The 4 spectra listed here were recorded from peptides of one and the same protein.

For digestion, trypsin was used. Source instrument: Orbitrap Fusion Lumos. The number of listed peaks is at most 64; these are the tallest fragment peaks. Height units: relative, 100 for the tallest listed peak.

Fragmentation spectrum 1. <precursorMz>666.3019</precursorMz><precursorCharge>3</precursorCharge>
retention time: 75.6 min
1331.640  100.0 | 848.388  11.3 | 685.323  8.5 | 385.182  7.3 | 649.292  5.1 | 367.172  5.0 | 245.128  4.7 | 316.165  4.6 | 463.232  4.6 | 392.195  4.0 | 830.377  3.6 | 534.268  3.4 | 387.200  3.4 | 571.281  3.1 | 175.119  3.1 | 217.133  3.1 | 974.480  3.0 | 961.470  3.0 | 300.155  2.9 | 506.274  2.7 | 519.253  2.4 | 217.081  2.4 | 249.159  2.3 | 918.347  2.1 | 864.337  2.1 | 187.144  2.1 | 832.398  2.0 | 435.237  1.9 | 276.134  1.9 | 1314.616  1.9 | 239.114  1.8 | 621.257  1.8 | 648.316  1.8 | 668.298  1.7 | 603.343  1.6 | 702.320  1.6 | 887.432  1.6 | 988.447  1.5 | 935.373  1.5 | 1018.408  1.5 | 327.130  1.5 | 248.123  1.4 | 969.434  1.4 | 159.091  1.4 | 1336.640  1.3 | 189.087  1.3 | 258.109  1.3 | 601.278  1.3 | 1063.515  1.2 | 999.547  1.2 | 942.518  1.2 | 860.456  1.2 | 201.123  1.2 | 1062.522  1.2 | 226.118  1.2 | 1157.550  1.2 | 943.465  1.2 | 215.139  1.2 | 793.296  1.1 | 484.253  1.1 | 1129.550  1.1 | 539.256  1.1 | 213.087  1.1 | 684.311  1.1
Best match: TDFQEGDAATLYNSVHTQ
Confidence: 99%
Assigned peaks: 189.087 a2; 217.081 b2; 248.123 y2; 258.109 int. DAA; 367.172 y3-H2O; 385.182 y3; 484.253 y4; 571.281 y5; 621.257 b5; 668.298 y6-NH3; 685.323 y6; 793.296 b7; 830.377 y7-H2O; 848.388 y7; 864.337 b8; 918.347 b9-NH3; 935.373 b9; 943.465 y8-H2O; 961.470 y8; 1018.408 b10-H2O; 1062.522 y9

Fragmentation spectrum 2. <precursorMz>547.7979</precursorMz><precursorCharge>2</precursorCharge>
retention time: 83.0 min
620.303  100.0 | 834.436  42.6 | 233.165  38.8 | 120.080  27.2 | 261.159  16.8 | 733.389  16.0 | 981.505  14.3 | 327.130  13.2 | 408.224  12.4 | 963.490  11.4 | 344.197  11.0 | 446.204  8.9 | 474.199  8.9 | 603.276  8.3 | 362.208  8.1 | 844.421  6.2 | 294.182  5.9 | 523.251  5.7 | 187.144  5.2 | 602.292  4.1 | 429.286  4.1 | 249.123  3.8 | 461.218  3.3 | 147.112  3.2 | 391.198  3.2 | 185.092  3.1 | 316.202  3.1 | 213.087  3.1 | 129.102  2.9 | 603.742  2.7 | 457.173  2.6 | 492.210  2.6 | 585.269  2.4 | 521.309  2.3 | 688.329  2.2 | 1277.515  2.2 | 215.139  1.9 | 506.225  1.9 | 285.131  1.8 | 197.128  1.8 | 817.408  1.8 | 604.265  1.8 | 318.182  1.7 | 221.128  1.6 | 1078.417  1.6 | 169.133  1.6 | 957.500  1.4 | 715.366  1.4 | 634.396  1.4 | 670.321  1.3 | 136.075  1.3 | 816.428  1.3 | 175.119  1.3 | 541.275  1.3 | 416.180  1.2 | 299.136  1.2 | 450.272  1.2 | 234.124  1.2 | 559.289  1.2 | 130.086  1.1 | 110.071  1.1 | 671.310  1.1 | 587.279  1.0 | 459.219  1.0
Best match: IFTLPDNFK
Confidence: 99%
Assigned peaks: 120.080 F immonium; 129.102 y1-H2O; 130.086 y1-NH3; 147.112 y1; 185.092 int. PD-CO; 187.144 int. TL-CO; 197.128 int. TL-H2O; 213.087 int. PD; 215.139 int. TL; 221.128 int. FT-CO; 233.165 a2; 249.123 int. FT; 261.159 b2; 294.182 y2; 327.130 int. PDN; 344.197 b3-H2O; 362.208 b3; 391.198 y3-NH3; 408.224 y3; 474.199 int. PDNF; 506.225 y4-NH3; 523.251 y4; 602.292 y5-H2O; 603.276 y5-NH3; 620.303 y5; 733.389 y6; 816.428 y7-H2O; 817.408 y7-NH3; 834.436 y7; 963.490 y8-H2O; 981.505 y8

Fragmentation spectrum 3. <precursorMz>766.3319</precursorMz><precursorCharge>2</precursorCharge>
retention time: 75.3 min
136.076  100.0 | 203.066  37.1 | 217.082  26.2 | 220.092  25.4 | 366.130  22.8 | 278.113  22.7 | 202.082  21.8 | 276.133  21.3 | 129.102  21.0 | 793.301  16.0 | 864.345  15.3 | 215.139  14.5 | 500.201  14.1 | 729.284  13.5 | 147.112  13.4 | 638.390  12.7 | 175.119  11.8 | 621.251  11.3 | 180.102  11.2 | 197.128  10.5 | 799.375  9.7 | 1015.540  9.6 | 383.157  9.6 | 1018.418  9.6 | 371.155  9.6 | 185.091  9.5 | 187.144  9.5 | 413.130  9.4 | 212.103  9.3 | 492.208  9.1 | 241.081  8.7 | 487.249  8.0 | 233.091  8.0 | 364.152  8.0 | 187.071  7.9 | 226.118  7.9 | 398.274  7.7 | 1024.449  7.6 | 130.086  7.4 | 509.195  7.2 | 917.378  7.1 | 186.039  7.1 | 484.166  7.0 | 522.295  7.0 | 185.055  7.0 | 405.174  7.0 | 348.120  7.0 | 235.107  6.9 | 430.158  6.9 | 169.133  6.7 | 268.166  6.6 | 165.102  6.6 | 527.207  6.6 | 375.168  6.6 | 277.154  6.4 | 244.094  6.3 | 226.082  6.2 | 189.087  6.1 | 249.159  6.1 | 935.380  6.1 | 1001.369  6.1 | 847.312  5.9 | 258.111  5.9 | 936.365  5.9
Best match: TDFQEGDAATLYNS
Confidence: 99%
Assigned peaks: 136.076 Y immonium; 187.071 int. EG; 187.144 int. TL-CO; 189.087 a2; 197.128 int. TL-H2O; 202.082 y2-H2O; 203.066 y2-NH3; 215.139 int. TL; 217.082 b2; 220.092 y2; 244.094 int. GDA; 249.159 int. LY-CO; 258.111 int. QE; 276.133 int. FQ; 277.154 int. LY; 278.113 int. YN; 364.152 b3; 366.130 y3-NH3; 383.157 y3; 405.174 int. FQE; 430.158 int. QEGD; 492.208 b4; 621.251 b5; 793.301 b7; 847.312 b8-NH3; 864.345 b8; 917.378 b9-H2O; 935.380 b9; 1018.418 b10-H2O

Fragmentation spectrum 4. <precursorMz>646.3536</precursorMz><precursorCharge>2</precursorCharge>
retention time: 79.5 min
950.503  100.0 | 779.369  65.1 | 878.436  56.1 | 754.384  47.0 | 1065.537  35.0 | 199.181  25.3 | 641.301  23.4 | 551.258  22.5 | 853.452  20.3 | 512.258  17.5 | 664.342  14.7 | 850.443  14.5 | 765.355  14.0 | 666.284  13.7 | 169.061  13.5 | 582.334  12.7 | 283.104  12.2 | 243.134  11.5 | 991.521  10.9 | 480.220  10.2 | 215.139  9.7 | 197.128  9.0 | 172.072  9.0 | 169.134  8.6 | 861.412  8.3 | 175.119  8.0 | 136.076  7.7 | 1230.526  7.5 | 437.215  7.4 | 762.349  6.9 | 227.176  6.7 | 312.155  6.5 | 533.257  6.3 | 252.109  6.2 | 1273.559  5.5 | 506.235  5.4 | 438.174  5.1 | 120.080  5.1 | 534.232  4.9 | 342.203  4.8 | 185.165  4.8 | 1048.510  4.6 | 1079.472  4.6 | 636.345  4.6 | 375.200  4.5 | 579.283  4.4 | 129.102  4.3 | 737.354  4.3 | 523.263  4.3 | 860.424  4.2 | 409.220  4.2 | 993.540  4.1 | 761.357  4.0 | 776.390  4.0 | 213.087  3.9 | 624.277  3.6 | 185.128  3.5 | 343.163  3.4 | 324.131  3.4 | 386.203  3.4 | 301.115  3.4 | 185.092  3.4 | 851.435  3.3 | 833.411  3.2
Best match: LIDPVIEHAER
Confidence: 99%
Assigned peaks: 175.119 y1; 199.181 a2; 227.176 b2; 312.155 int. DPV; 342.203 b3; 375.200 y3; 512.258 y4; 624.277 y5-NH3; 641.301 y5; 737.354 y6-NH3; 754.384 y6; 853.452 y7; 950.503 y8; 1048.510 y9-NH3; 1065.537 y9

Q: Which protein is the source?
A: Persulfide dioxygenase ETHE1, mitochondrial (g.29162, A0A1B6FJV1, Cuerna arida).

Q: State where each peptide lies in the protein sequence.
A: LIDPVIEHAER (90-100), TDFQEGDAATLYNS (204-217), TDFQEGDAATLYNSVHTQ (204-221), IFTLPDNFK (222-230).

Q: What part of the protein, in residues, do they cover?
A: The peptides cover 38 of the 292 residues, i.e. 13%.